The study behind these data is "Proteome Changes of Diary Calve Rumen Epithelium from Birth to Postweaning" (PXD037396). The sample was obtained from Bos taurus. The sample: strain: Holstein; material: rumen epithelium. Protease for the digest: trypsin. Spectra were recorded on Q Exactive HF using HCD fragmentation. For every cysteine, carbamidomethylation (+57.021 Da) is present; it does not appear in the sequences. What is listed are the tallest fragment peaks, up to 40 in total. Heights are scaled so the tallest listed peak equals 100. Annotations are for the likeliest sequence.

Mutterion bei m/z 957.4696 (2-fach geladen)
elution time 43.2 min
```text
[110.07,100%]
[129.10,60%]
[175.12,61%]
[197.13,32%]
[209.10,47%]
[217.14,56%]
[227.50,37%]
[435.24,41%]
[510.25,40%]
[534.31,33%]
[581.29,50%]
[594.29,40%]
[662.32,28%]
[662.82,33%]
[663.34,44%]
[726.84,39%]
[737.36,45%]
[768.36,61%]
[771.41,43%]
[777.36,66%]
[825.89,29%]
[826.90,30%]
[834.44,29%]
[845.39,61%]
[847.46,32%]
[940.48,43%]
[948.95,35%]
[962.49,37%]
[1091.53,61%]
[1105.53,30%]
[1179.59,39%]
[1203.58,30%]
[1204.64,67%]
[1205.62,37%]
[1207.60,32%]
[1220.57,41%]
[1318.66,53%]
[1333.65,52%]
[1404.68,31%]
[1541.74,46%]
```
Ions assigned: {"594.29": "y5+", "845.39": "y7+ +HN", "1105.53": "y9+ +FI", "1220.57": "y10+ +D", "1333.65": "y11+ +L", "1404.68": "y12+ +A", "1541.74": "y13+ +H", "510.25": "b4+", "581.29": "b5+ +A", "129.10": "y1-H2O+", "940.48": "y8-H2O+", "826.90": "y14-NH3++", "217.14": "a2+", "948.95": "p-NH3++", "110.07": "imm H"}
Peptide: MIQHALDFIHNFNEGK - very likely
Elemental formula: C86H128N24O24S
Error: -0.4 ppm
Backbone bonds with an ion: 7 of 15
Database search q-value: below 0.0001
Source protein: Aspartoacylase (ASPA, P46446)
Observed mass: 1912.925 Da